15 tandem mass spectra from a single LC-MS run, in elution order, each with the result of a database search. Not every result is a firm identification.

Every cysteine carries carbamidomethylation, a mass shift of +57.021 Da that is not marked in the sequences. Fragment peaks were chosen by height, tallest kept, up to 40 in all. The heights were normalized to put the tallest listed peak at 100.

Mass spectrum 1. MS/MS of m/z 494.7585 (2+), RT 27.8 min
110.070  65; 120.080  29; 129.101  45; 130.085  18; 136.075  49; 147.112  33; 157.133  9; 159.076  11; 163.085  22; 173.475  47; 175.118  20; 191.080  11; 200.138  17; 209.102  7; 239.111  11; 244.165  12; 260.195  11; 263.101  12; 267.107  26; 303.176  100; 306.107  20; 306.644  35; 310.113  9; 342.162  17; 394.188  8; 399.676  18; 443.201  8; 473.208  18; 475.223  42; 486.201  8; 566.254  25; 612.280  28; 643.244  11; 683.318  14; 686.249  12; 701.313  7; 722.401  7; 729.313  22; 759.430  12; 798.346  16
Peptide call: HEVEAYIK
Match confidence: highly likely
Monoisotopic mass: 987.5025 Da | Backbone bonds with an ion: 4 of 7 | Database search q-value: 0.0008 | Order taken from the database: H1-E2, V3-A5
Labelled peaks:
110.070  immonium H
129.101  y(1)-H2O
130.085  y(1)-NH3
136.075  immonium Y
147.112  y(1)
239.111  a(2)
260.195  y(2)
267.107  b(2)
566.254  b(5)
722.401  y(6)
729.313  b(6)

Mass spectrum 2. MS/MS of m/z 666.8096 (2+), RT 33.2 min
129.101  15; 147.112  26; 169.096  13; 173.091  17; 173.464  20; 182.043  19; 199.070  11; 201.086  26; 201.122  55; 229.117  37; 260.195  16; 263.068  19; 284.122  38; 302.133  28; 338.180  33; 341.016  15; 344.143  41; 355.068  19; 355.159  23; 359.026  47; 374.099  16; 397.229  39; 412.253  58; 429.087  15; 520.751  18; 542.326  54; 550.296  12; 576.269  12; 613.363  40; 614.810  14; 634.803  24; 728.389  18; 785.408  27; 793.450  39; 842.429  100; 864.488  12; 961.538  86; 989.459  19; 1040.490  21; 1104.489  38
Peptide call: VEDM[Oxidation]GGDAPNALK
Match confidence: almost certain
Monoisotopic mass: 1331.6027 Da | Backbone bonds with an ion: 9 of 12 | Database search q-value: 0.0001 | Order taken from the database: V1-E2, P9-A11
Labelled peaks:
129.101  y(1)-H2O
147.112  y(1)
201.122  a(2)
229.117  b(2)
260.195  y(2)
284.122  DAP internal
344.143  b(3)
542.326  y(5)
613.363  y(6)
634.803  p-CH4SO^2
728.389  y(7)
785.408  y(8)
842.429  y(9)
989.459  y(10)
1040.490  y(11)-CH4SO
1104.489  y(11)
Apparently also in the isolation window: AETAPAPAAAAPPAK (2+, m/z 667.36): b(2) 201.086, b(3) 302.133, y(4) 412.253, y(9) 793.450, y(10) 864.488, y(11) 961.538

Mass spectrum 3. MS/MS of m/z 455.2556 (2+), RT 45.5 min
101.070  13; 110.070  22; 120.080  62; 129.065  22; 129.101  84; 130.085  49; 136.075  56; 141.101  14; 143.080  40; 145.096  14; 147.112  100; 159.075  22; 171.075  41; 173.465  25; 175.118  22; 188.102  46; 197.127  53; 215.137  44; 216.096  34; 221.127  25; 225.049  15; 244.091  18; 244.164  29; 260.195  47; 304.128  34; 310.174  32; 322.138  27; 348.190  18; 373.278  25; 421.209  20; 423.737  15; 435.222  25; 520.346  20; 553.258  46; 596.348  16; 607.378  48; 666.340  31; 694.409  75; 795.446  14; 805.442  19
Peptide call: NTSSFLIK
Match confidence: almost certain
Monoisotopic mass: 908.4967 Da | Backbone bonds with an ion: 6 of 7 | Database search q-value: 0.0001 | Order taken from the database: N1-T2
Labelled peaks:
120.080  immonium F
129.101  y(1)-H2O
130.085  y(1)-NH3
147.112  y(1)
188.102  a(2)
216.096  b(2)
260.195  y(2)
304.128  SSF-H2O internal
322.138  SSF internal
348.190  SFL internal
373.278  y(3)
435.222  SSFL internal
520.346  y(4)
607.378  y(5)
694.409  y(6)

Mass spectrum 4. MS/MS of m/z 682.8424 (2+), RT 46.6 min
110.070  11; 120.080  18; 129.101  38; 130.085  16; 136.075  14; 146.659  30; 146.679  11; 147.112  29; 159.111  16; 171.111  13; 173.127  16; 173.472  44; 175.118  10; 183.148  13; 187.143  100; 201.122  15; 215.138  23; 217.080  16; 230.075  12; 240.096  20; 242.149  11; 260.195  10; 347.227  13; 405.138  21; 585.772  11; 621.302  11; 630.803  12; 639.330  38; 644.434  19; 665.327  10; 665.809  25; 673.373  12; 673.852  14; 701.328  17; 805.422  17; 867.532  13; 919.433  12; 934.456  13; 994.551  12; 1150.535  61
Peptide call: TLSEETSVEEIK
Match confidence: highly likely
Monoisotopic mass: 1363.6719 Da | Backbone bonds with an ion: 5 of 11 | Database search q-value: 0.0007 | Order taken from the database: T1-L2, S3-E4, T6-E10
Labelled peaks:
129.101  y(1)-H2O
130.085  y(1)-NH3
147.112  y(1)
187.143  a(2)
215.138  b(2)
260.195  y(2)
805.422  y(7)
934.456  y(8)
1150.535  y(10)

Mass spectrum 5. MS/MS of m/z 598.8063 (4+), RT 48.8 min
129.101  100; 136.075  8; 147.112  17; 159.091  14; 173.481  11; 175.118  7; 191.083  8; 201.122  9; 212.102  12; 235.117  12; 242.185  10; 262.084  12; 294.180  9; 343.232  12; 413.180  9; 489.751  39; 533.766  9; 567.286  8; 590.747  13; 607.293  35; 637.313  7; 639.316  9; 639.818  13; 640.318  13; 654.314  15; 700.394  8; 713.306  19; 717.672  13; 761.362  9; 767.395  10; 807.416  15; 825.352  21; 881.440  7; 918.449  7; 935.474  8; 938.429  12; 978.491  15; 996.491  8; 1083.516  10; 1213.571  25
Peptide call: LKPHLM[Oxidation]SQDIPDDWDKNPVK
Match confidence: highly likely
Monoisotopic mass: 2391.1893 Da | Backbone bonds with an ion: 6 of 19 | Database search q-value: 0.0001 | Order taken from the database: L1-K2, P3-D9, P11-W14, D15-N17, P18-V19
Labelled peaks:
129.101  y(1)-H2O
147.112  y(1)
159.091  immonium W
242.185  b(2)
343.232  y(3)
533.766  b(9)^2
607.293  y(10)^2
700.394  y(6)
717.672  y(18)^3
1213.571  y(10)

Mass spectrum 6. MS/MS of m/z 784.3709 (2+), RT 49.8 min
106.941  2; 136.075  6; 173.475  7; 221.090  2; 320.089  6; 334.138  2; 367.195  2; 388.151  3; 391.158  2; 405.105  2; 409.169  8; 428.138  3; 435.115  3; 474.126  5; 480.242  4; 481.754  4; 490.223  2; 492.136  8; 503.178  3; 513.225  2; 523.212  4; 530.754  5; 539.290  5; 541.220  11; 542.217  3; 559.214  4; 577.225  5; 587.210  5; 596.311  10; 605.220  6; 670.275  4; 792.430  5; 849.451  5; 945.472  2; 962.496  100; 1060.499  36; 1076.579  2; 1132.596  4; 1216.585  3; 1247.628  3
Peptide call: TSYGVPSNQQDIMK
Match confidence: about even
Labelled peaks:
136.075  immonium Y
334.138  b(3)-H2O
391.158  b(4)-H2O
409.169  b(4)
490.223  b(5)-H2O
530.754  y(9)^2
670.275  PSNQQD internal
1060.499  y(9)
1216.585  y(11)

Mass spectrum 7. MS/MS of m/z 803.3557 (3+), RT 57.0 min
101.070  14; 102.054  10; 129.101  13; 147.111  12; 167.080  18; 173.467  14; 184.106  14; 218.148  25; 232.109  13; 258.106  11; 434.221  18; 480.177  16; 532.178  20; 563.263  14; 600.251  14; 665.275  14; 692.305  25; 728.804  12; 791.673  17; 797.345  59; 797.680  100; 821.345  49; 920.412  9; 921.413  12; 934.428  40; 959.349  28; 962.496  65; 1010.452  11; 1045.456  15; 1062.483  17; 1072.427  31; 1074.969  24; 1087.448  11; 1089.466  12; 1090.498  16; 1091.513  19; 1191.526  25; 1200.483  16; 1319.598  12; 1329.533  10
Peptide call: QMEDDRNSLQEQLEEESEAK
Match confidence: almost certain
Monoisotopic mass: 2407.0445 Da | Backbone bonds with an ion: 11 of 19 | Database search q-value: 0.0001 | Order taken from the database: Q1-M2, D4-Q10, S17-E18
Labelled peaks:
101.070  a(1)
102.054  immonium E
129.101  y(1)-H2O
147.111  y(1)
218.148  y(2)
232.109  a(2)
258.106  QE internal
434.221  y(4)
480.177  b(8)-NH3^2
563.263  y(5)
600.251  b(10)-H2O^2
692.305  y(6)
728.804  b(12)-H2O^2
797.345  p-H2O^3
797.680  p-NH3^3
821.345  y(7)
934.428  y(8)
959.349  b(8)-NH3
1010.452  y(17)^2
1045.456  y(9)-NH3
1062.483  y(9)
1072.427  b(9)-NH3
1074.969  y(18)^2
1191.526  y(10)
1200.483  b(10)-NH3
1329.533  b(11)-NH3

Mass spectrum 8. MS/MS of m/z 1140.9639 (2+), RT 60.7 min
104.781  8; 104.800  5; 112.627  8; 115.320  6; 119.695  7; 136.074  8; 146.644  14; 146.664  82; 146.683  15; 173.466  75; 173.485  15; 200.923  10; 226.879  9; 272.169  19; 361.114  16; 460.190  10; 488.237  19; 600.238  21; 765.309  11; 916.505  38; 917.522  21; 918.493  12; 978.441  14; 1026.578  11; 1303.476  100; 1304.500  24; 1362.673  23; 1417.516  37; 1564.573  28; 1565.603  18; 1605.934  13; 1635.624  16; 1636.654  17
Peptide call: VSVCAEAFNPDDDEEDSEPR
Match confidence: highly likely
Monoisotopic mass: 2279.9125 Da | Backbone bonds with an ion: 6 of 19 | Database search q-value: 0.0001 | Order taken from the database: V1-E6, P10-D16, S17-E18, P19-R20
Labelled peaks:
272.169  y(2)
361.114  CAE internal
488.237  y(4)
978.441  b(9)
1303.476  y(11)
1417.516  y(12)
1564.573  y(13)
1635.624  y(14)

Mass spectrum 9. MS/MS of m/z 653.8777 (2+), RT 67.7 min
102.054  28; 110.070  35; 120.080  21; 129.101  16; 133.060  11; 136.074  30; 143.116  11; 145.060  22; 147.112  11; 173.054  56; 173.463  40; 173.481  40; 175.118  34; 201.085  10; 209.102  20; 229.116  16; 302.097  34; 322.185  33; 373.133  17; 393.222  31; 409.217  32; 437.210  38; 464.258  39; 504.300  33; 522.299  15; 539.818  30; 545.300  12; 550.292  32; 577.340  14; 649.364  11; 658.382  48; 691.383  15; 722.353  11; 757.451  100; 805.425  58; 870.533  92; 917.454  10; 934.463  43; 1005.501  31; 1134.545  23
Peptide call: IDAHLVLEQLR
Match confidence: almost certain
Monoisotopic mass: 1305.7405 Da | Backbone bonds with an ion: 7 of 10 | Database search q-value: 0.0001 | Order taken from the database: I1-D2, E8-L10
Labelled peaks:
102.054  immonium E
110.070  immonium H
175.118  y(1)
229.116  b(2)
322.185  AHL internal
409.217  a(4)
437.210  b(4)
504.300  y(8)^2
522.299  a(5)
539.818  y(9)^2
545.300  y(4)
550.292  b(5)
649.364  b(6)
658.382  y(5)
757.451  y(6)
870.533  y(7)

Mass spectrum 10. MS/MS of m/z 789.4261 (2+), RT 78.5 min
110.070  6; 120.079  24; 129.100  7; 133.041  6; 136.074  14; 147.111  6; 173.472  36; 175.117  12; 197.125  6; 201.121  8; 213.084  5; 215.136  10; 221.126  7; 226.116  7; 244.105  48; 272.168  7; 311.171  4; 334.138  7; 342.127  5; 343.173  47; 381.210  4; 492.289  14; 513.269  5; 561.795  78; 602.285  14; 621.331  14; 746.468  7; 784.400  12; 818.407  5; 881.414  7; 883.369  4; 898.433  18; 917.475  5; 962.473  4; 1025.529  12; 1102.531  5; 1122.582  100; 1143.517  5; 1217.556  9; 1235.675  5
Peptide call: GWVIPPVNIPENSR
Match confidence: highly likely
Monoisotopic mass: 1576.8362 Da | Backbone bonds with an ion: 6 of 13 | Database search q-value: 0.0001 | Order taken from the database: G1-W2, P6-I9, P10-S13
Labelled peaks:
175.117  y(1)
197.125  PV internal
244.105  b(2)
311.171  PVN internal
343.173  b(3)
513.269  y(9)^2
561.795  y(10)^2
602.285  y(5)
1025.529  y(9)
1122.582  y(10)
1235.675  y(11)

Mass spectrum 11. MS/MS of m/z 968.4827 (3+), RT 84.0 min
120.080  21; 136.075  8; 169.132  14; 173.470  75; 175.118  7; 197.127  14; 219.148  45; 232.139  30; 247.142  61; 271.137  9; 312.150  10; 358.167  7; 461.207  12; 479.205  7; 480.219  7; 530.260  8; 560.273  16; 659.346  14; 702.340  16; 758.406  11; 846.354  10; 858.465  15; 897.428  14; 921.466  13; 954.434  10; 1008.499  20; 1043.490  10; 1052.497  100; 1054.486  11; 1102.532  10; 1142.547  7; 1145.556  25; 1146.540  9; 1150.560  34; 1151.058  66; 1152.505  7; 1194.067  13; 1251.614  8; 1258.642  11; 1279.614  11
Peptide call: VFVGNSPVPVDFASNDLHSYVVVNDGR
Match confidence: almost certain
Monoisotopic mass: 2902.4250 Da | Backbone bonds with an ion: 16 of 26 | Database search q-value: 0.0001 | Order taken from the database: V1-F2, G4-N5, P7-V8, P9-V10, D11-F12, A13-L17, N24-D25
Labelled peaks:
120.080  immonium F
136.075  immonium Y
169.132  PV-CO internal
175.118  y(1)
197.127  PV internal
219.148  a(2)
232.139  y(2)
247.142  b(2)
271.137  VGN internal
312.150  PVD internal
358.167  VGNS internal
461.207  y(4)
480.219  NDLH internal
530.260  PVDFA internal
560.273  y(5)
659.346  y(6)
758.406  y(7)
921.466  y(8)
954.434  y(17)^2
1008.499  y(9)
1043.490  y(19)-H2O^2
1052.497  y(19)^2
1145.556  y(10)
1150.560  y(21)^2
1151.058  y(21)^2 iso1
1194.067  y(22)^2
1258.642  b(12)
1279.614  y(24)^2

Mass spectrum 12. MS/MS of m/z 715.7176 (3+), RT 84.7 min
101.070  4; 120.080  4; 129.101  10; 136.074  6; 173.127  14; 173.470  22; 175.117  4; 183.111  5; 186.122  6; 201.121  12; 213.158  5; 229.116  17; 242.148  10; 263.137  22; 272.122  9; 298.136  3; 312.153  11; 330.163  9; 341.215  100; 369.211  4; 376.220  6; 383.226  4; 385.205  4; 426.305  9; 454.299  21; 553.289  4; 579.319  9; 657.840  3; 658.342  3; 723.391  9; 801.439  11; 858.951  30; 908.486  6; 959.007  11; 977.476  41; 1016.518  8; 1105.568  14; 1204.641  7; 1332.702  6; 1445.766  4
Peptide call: LDTVDGVIQVKPWDYLQR
Match confidence: almost certain
Monoisotopic mass: 2144.1266 Da | Backbone bonds with an ion: 12 of 17 | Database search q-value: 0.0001 | Order taken from the database: G6-V7, P12-D14, Y15-Q17
Labelled peaks:
101.070  immonium Q
136.074  immonium Y
175.117  y(1)
201.121  a(2)
213.158  VI internal
229.116  b(2)
242.148  IQ internal
272.122  VDG internal
312.153  b(3)-H2O
330.163  b(3)
341.215  VIQ internal
385.205  DGVI internal
553.289  y(8)^2
579.319  y(4)
657.840  y(10)-H2O^2
658.342  y(10)-NH3^2
723.391  y(11)^2
801.439  y(13)^2
858.951  y(14)^2
908.486  y(15)^2
959.007  y(16)^2
977.476  y(7)
1016.518  y(17)^2
1105.568  y(8)
1204.641  y(9)
1332.702  y(10)
1445.766  y(11)

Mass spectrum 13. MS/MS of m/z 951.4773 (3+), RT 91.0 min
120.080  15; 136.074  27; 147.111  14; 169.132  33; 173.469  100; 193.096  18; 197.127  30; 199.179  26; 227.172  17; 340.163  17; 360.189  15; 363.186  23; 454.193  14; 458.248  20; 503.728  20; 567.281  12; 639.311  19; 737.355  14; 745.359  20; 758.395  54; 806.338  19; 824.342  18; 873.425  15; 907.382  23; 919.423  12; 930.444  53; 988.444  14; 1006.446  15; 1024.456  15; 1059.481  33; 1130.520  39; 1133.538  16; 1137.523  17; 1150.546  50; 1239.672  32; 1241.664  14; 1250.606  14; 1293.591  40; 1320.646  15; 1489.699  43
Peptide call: LLPDTM[Oxidation]YTVTVLPVYAEGDGPQLSEK
Match confidence: highly likely
Monoisotopic mass: 2851.4201 Da | Backbone bonds with an ion: 11 of 25 | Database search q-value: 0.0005 | Order taken from the database: P3-V11, P13-V14, G20-L23, S24-E25
Labelled peaks:
136.074  immonium Y
147.111  y(1)
169.132  PV-CO internal
197.127  PV internal
199.179  a(2)
227.172  b(2)
360.189  PVY internal
363.186  y(3)
458.248  y(4)-H2O
745.359  y(14)^2
758.395  y(7)
873.425  y(8)
930.444  y(9)
1059.481  y(10)
1130.520  y(11)
1133.538  b(10)-H2O
1250.606  b(11)
1293.591  y(12)
1489.699  y(14)

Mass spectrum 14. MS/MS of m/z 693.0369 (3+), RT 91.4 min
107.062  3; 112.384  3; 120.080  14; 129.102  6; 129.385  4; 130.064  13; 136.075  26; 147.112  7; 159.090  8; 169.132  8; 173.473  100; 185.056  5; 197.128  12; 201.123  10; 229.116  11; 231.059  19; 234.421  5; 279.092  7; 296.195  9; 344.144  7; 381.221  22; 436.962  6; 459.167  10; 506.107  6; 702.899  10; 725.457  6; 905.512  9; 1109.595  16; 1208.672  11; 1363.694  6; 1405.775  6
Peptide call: DDLDLTPVVGFTLNPVPHK
Match confidence: almost certain
Monoisotopic mass: 2076.0892 Da | Backbone bonds with an ion: 9 of 18 | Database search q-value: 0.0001 | Order taken from the database: L5-T6, P7-V8, G10-F11, T12-V16, P17-H18
Labelled peaks:
120.080  immonium F
129.102  y(1)-H2O
147.112  y(1)
231.059  b(2)
296.195  PVV internal
344.144  b(3)
381.221  y(3)
459.167  b(4)
702.899  y(13)^2
905.512  y(8)
1109.595  y(10)
1208.672  y(11)

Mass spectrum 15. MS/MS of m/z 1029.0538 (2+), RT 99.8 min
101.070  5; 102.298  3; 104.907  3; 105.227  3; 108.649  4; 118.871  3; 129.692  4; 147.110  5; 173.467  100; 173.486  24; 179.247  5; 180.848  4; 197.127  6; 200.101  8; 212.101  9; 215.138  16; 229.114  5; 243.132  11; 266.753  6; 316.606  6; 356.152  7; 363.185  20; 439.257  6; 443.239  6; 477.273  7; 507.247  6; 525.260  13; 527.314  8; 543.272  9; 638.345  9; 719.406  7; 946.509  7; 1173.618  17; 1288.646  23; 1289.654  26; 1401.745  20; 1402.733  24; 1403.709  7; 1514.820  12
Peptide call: ELAQTLIDGGILDELISEK
Match confidence: highly likely
Monoisotopic mass: 2056.0940 Da | Backbone bonds with an ion: 8 of 18 | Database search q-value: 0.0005 | Order taken from the database: E1-L2, A3-T5, G9-I11, L12-I16, S17-E18
Labelled peaks:
101.070  immonium Q
147.110  y(1)
215.138  a(2)
243.132  b(2)
363.185  y(3)
525.260  b(5)-H2O
543.272  b(5)
638.345  b(6)-H2O
946.509  y(8)
1173.618  y(11)
1288.646  y(12)
1289.654  y(12) iso1
1401.745  y(13)
1514.820  y(14)

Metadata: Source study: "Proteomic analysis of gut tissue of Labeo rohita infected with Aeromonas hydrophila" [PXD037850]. Organism: Labeo rohita. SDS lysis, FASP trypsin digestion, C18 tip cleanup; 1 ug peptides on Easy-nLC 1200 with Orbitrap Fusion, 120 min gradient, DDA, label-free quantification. Sample conditions: material: intestine tissue; treatment: vehicle (PBS injection); time: 48 hours post infection. Cleavage enzyme: trypsin. Run on Orbitrap Fusion, fragmented with HCD.